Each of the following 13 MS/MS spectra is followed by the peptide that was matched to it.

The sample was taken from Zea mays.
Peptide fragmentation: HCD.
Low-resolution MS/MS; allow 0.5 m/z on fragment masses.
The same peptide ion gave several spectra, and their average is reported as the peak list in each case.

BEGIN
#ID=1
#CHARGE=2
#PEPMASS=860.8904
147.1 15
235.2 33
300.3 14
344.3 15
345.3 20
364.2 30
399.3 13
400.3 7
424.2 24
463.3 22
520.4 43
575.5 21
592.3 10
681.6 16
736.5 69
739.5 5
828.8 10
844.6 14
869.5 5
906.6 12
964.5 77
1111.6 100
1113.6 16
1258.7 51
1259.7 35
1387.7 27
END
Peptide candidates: {"VSM(ox)EFFDLSESAQSK": 0.99}
Residues the ladder does not order: V1-M3, D7-L8, S9-E10, S11-S14
Fragment assignments:
y10+ 1111.6
y9+ 964.5
y7+ 736.5
y11+ 1258.7
y5+ 520.4
y11+ iso1 1259.7
y12+ 1387.7
b4+ 463.3
y3-NH3+ 345.3
y3-H2O+ 344.3
y1+ 147.1
b5-H2O+ 592.3
b6-H2O+ 739.5

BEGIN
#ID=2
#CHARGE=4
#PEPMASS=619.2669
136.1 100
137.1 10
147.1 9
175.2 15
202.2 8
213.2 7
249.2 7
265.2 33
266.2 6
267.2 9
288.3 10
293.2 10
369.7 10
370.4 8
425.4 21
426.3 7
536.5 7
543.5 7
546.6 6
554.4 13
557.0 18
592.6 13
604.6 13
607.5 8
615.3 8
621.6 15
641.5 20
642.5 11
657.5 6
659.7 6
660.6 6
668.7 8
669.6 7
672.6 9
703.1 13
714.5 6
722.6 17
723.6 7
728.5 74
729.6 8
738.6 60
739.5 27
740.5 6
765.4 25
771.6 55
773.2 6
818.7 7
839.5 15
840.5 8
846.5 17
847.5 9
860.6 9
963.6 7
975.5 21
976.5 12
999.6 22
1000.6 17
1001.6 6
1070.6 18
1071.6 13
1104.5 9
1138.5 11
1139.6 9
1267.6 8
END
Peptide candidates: {"YETRPTC(cam)DDEHAC(cam)TPSEHLR": 0.99}
Residues the ladder does not order: Y1-E2, T3-D9, T14-P15
Fragment assignments:
immonium Y 136.1
y6+ or b12++ 738.6
a2+ 265.2
y8+ 999.6
y3+ 425.4
y5+ 641.5
y9+ 1070.6
y8+ iso1 1000.6
y7+ 839.5
y1+ 175.2
y10++ 604.6
y4+ 554.4
b11++ 703.1
y9+ iso1 1071.6
y5+ iso1 642.5
b9+ 1138.5
b2+ 293.2
y2+ 288.3
b2++ 147.1
b9+ iso1 1139.6
y11++ 668.7
y7+ iso1 840.5
b10+ 1267.6
y3+ iso1 426.3
y3++ 213.2
b13++ 818.7

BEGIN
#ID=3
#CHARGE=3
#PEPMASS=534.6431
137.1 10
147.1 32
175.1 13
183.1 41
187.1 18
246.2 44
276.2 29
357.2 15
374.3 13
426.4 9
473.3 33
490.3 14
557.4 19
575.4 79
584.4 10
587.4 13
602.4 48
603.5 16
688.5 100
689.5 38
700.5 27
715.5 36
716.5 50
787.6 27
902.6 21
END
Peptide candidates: {"VVKPIYDVLEAEVK": 0.90}
Residues the ladder does not order: V1-Y6, E10-E12
Fragment assignments:
y6+ 688.5
y5+ 575.4
y2+ 246.2
y6+ iso1 689.5
y1+ 147.1
b6+ 700.5
y7+ 787.6
y8+ 902.6
y5-H2O+ 557.4
y3-H2O+ 357.2

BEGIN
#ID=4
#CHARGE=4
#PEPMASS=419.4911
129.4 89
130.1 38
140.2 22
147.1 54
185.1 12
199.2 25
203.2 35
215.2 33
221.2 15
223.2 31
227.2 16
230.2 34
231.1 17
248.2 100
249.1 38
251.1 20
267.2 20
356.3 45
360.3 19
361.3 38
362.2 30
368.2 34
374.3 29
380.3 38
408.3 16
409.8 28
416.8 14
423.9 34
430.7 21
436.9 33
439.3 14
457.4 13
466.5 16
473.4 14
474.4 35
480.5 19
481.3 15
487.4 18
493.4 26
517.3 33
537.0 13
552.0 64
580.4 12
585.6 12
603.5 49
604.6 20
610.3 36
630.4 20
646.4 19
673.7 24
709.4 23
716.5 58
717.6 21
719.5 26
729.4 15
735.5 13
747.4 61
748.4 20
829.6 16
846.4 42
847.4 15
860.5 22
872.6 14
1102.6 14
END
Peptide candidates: {"VTEHIEHIIELITK": 0.99}
Residues the ladder does not order: V1-E3, H4-I5
Fragment assignments:
y2+ 248.2
y6+ 716.5
y1+ 147.1
y5+ 603.5
b7+ 846.4
y3+ 361.3
y4+ 474.4
b7++ 423.9
y11++ 673.7
b6+ 709.4
y6+ iso1 717.6
y5+ iso1 604.6
b8++ 480.5
y7+ 829.6
b7+ iso1 847.4
b9++ 537.0
b5+ 580.4

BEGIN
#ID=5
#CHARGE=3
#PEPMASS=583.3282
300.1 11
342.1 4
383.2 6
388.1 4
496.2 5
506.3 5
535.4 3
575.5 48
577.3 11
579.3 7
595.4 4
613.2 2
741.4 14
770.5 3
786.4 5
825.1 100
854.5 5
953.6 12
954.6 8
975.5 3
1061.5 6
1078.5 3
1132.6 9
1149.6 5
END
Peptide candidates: {"VSAEVIAEYTVAALRR": 0.90}
Residues the ladder does not order: S2-I6, E8-Y9, T10-R16
Fragment assignments:
y15++ 825.1
y10++ 575.5
precursor-H2O+++ 577.3
b6++ 300.1
y10-NH3+ 1132.6
y9-NH3+ 1061.5
y7+ 786.4
y10+ 1149.6
y9+ 1078.5

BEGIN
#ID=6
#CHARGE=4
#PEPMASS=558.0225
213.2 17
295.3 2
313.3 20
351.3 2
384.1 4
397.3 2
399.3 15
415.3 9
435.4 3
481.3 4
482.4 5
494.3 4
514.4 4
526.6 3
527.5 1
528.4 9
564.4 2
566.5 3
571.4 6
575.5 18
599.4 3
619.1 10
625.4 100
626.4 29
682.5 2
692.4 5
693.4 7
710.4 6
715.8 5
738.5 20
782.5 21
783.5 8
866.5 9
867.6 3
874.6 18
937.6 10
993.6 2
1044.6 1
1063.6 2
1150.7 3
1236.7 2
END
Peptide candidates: {"YHIVGPDPNSPDAQLPESHR": 0.99}
Residues the ladder does not order: Y1-D7, P8-N9, P11-D12, S18-R20
Fragment assignments:
y5+ 625.4
y5+ iso1 626.4
b7+ 782.5
y5++ 313.3
y6+ 738.5
y10++ 575.5
y3+ 399.3
y11++ 619.1
y8+ 937.6
y4+ 528.4
y7+ 866.5
b7+ iso1 783.5
y10+++ 384.1
y10-H2O++ 566.5
y7+ iso1 867.6
y11+ 1236.7
b9+ 993.6
b13++ 682.5
b10-NH3+ 1063.6

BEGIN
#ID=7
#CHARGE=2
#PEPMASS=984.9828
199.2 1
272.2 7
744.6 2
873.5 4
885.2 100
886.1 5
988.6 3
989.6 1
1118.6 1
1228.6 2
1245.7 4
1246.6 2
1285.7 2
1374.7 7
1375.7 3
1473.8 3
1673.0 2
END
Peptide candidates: {"VTPPTVEQEDEEMLVPR": 0.99}
Residues the ladder does not order: V1-T2, P3-T5, Q8-E9, E12-V15, P16-R17
Fragment assignments:
y15++ 885.2
y2+ 272.2
y11+ 1374.7
y10+ 1245.7
y7+ 873.5
y8+ 988.6
y11+ iso1 1375.7
y12+ 1473.8
y10+ iso1 1246.6
y10-NH3+ 1228.6
y6+ 744.6
y8+ iso1 989.6

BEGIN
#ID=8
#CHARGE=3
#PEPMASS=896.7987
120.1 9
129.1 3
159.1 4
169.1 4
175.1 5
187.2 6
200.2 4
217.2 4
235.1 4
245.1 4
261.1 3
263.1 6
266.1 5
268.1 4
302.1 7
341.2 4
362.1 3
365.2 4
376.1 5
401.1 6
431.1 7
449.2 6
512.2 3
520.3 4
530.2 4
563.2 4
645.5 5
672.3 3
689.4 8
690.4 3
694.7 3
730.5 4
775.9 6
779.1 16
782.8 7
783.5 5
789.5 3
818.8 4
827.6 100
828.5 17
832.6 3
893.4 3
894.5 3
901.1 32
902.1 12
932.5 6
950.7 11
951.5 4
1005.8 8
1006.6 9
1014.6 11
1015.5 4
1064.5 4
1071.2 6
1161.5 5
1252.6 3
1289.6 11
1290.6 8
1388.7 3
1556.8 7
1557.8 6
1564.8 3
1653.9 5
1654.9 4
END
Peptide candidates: {"VSVDFIQVFPPAVGAGGDKDAAVAAMR": 0.99}
Residues the ladder does not order: V1-S2, V3-D4, G14-A15, G16-D18, K19-D20, A21-M26
Fragment assignments:
y18++ 827.6
y19++ 901.1
y17++ 779.1
y21++ 1014.6
y20++ 950.7
y14+ 1289.6
immonium F 120.1
y21-H2O++ or y21-NH3++ 1005.8
y14+ iso1 1290.6
y7+ 689.4
y17+ 1556.8
b2+ 187.2
y9+ 932.5
b4+ 401.1
y22++ 1071.2
y17+ iso1 1557.8
y14++ 645.5
y12+ 1161.5
y1+ 175.1
y18+ 1653.9
b3-H2O+ 268.1
y16++ 730.5
a2+ 159.1
b2-H2O+ 169.1
y18+ iso1 1654.9
y15++ 694.7
y7+ iso1 690.4
b7+ 789.5
y7-NH3+ 672.3
y15+ 1388.7

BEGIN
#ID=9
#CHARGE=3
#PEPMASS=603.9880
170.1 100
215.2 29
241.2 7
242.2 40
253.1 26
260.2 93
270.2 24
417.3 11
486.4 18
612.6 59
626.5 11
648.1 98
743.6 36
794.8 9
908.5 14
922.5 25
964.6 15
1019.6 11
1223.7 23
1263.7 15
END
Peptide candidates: {"WTEVATNQHQELIIK": 0.90}
Residues the ladder does not order: W1-E3, T6-H9, Q10-E11, L12-K15
Fragment assignments:
y11++ 648.1
y2+ or a2+ 260.2
y10++ 612.6
y2-H2O+ 242.2
y6+ 743.6
b2-H2O+ 270.2
y10+ 1223.7
y4+ 486.4
b3+ 417.3

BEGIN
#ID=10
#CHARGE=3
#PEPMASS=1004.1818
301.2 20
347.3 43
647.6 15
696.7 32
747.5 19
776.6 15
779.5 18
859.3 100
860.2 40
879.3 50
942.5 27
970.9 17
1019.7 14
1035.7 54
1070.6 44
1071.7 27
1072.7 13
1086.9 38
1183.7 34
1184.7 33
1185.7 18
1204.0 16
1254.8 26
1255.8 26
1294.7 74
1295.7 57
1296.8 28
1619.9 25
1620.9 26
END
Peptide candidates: {"YLTGLGPHPVGSDPLDHAIQYVYAVAEK": 0.90}
Residues the ladder does not order: Y1-G6, P7-H8, P9-D13, L15-H17, V22-V25, A26-K28
Fragment assignments:
y15++ 859.3
b13+ 1294.7
b13+ iso1 1295.7
b17++ 879.3
y9+ 1070.6
y3+ 347.3
y20++ 1086.9
y10+ 1183.7
b14++ 696.7
y8+ 942.5
y9+ iso1 1071.7
y11+ 1254.8
y14+ or b16+ 1619.9
y7+ 779.5
b19++ 970.9
y22++ 1204.0

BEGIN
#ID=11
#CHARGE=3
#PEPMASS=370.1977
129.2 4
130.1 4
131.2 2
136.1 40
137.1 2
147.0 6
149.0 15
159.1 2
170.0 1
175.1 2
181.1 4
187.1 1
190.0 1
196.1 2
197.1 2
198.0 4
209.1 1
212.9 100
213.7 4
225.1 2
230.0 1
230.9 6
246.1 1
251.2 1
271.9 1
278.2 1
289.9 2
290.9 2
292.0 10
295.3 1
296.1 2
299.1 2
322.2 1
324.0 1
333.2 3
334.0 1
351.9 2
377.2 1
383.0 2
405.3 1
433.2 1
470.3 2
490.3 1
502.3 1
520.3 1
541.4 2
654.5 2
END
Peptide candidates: {"YYQLAHSVK": 0.99}
Residues the ladder does not order: Y1-H6, S7-V8
Fragment assignments:
y6-H2O+++ 212.9
immonium Y 136.1
y1+ 147.0
y1-NH3+ 130.1
y1-H2O+ 129.2
y3+ 333.2
a2+ 299.1

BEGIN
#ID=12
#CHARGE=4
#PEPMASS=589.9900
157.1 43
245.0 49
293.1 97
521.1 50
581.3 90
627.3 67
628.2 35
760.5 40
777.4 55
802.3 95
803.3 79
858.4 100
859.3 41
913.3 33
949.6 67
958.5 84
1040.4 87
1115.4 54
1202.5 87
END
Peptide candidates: {"YDYEAC(cam)ESHSANQMMDHLR": 0.90}
Residues the ladder does not order: Y1-Y3, E4-A5, C6-H9, A11-R19
Fragment assignments:
y14++ 858.4
y6+ or b6+ 802.3
y10+ 1202.5
y16++ 958.5
y9+ 1115.4
y1-H2O+ 157.1
b7-H2O+ or y7-NH3+ 913.3

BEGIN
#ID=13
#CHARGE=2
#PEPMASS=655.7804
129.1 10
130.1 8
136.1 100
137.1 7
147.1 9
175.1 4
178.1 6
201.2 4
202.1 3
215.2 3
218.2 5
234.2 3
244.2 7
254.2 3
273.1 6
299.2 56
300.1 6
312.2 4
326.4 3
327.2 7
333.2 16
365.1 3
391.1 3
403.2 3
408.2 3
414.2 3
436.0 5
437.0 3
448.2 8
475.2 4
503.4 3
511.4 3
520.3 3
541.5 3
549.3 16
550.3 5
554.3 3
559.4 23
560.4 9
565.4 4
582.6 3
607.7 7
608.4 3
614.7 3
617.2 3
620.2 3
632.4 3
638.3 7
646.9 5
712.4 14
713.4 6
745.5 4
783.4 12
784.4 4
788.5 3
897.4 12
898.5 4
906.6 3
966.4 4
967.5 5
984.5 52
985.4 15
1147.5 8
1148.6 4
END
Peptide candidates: {"YYSNAYTDGEK": 0.99}
Residues the ladder does not order: G9-E10
Fragment assignments:
a2+ 299.2
y9+ 984.5
y3+ 333.2
y5+ 549.3
y9+ iso1 985.4
y6+ 712.4
y8+ 897.4
y7+ 783.4
y1-H2O+ 129.1
y1+ 147.1
y10+ 1147.5
y4+ 448.2
b2+ 327.2
y6+ iso1 713.4
precursor-H2O++ 646.9
y5+ iso1 550.3
y9-H2O+ 966.4
y8+ iso1 898.5
y7+ iso1 784.4
y10+ iso1 1148.6
b3+ 414.2
b4-NH3+ 511.4